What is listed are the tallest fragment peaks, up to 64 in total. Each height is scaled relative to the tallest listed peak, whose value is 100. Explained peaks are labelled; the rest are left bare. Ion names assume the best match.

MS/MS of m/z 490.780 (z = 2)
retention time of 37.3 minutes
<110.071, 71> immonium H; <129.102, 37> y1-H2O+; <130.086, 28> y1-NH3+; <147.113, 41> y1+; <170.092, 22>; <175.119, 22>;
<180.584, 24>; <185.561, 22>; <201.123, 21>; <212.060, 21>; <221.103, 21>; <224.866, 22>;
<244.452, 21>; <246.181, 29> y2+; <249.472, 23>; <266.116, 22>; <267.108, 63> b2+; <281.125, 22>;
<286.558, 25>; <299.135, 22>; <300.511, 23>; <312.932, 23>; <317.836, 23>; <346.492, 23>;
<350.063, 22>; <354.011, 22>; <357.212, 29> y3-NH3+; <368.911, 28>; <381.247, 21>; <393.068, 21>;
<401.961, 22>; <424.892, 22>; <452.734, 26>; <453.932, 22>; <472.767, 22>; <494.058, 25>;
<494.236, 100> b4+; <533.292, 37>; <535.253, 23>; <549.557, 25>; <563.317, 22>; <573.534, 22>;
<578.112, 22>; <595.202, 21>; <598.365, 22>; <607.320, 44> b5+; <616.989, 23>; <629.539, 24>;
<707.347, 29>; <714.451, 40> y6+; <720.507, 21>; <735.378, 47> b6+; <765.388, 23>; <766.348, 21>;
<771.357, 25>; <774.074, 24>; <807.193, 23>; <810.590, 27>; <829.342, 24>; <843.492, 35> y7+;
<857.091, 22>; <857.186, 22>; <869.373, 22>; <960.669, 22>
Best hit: HENIIQVK
ID confidence: very high
PTMs: none; Intensity explained: 32%; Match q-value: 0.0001; Protein match: Mitogen-activated protein kinase (CHLRE_12g508900v5, A8IKD6); Position in protein: 99-106; Species: Chlamydomonas reinhardtii; Observed mass: 979.545 Da

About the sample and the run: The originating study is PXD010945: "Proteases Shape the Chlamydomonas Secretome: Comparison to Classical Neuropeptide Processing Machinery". The sample was obtained from Chlamydomonas reinhardtii. Sample conditions: material: soluble secretome of mating gametes; extract: SDS-PAGE gel slice, tryptic digest. The proteins underwent trypsin digestion. Source instrument: Orbitrap Fusion.